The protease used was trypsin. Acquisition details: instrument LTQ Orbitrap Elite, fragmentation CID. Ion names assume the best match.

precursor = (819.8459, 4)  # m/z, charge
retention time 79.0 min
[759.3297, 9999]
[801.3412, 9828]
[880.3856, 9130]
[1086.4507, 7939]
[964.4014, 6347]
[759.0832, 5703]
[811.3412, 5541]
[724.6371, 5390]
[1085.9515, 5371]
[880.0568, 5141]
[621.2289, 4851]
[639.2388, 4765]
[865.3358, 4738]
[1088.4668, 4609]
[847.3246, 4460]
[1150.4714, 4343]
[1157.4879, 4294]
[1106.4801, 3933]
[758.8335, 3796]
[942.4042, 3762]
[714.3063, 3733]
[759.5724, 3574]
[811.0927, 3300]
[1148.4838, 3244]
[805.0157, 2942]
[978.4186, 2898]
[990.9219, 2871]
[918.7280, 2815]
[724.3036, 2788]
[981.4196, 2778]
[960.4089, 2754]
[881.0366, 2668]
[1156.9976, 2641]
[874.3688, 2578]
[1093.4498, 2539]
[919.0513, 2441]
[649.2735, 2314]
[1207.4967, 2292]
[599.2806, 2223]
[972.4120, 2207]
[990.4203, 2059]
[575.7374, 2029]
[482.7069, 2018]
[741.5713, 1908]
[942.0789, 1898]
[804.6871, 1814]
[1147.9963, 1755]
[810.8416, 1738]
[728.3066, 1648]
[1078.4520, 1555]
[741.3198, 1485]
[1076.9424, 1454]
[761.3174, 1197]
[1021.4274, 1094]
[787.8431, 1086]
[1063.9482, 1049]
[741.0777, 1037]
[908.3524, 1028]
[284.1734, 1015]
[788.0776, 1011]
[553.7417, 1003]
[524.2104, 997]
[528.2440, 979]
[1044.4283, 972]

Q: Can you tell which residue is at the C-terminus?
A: Residue: lysine (K).

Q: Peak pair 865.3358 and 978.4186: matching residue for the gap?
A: Subtraction gives 113.0828, which matches the residue mass of leucine or isoleucine (L/I) (113.0841).

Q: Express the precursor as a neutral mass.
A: Neutral mass = 4 × (m/z − 1.00728) = 3275.354 Da.

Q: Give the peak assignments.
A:
- 284.17: y2 +HK
- 528.24: y4 +ED
- 599.28: y5 +A
- 714.31: y6 +D
- 801.34: y7 +S
- 964.40: y8 +Y
- 482.71: y8^2
- 1093.45: y9 +E
- 1150.47: y10 +G
- 575.74: y10^2
- 649.27: y11^2 +F
- 728.31: y13^2 +GT
- 1085.95: y19^2
- 724.30: y19^3
- 804.69: y21^3 +IQ
- 880.06: y23^3 +PE
- 942.08: y25^3 +AD
- 758.83: y27^4 +AH
- 524.21: b5
- 639.24: b6 +D
- 865.34: b8 +PE
- 978.42: b9 +I
- 1106.48: b10 +Q
- 553.74: b10^2
- 990.42: b18^2
- 1063.95: b19^2 +F
- 1157.00: b21^2 +GE
- 1076.94: y19-H2O^2
- 621.23: b6-H2O
- 847.32: b8-H2O
- 960.41: b9-H2O
- 1088.47: b10-H2O
- 787.84: b14-NH3^2
- 981.42: b18-H2O^2
- 1148.00: b21-H2O^2
- 1148.48: b21-NH3^2
- 724.64: y19^3 isotope
- 759.08: y27^4 isotope
- 759.33: y27^4 2nd isotope
- 805.02: y21^3 isotope
- 880.39: y23^3 isotope
- 990.92: b18^2 isotope
- 1086.45: y19^2 isotope

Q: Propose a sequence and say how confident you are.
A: EDAHADPEIQPMKEDDGTFGEYSDAEDHK
Probability correct: 0.99